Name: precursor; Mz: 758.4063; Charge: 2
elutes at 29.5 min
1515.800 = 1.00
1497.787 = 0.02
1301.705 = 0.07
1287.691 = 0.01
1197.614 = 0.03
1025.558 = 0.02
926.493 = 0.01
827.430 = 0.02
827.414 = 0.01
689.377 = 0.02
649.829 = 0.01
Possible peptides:
* VDLERVDVVGDTAK (high, 90%)
Modified residues: none | Theoretical neutral mass: 1514.7940 Da | Mass error: +2.6 ppm | Backbone bonds with an ion: 6 of 13 | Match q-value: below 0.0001 | Protein match: Tim44-like domain protein (CCNA_03857, A0A0H3CE89) | Taxon: Caulobacter vibrioides | Precursor neutral mass: 1514.798 Da | Residues the ladder does not order: V1-D2, L3-D7, G10-D11, A13-K14
Peak assignments:
1515.800  parent
1301.705  y12
1197.614  b11
689.377  y7
1025.558  b9
827.430  b7
926.493  b8
649.829  b12²⁺

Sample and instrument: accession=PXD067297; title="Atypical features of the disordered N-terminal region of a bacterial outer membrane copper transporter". The analysed material came from Caulobacter vibrioides NA1000. Sample conditions: strain: NA1000; medium: PYE. Proteins were subjected to digestion with trypsin. The data come from timsTOF Pro.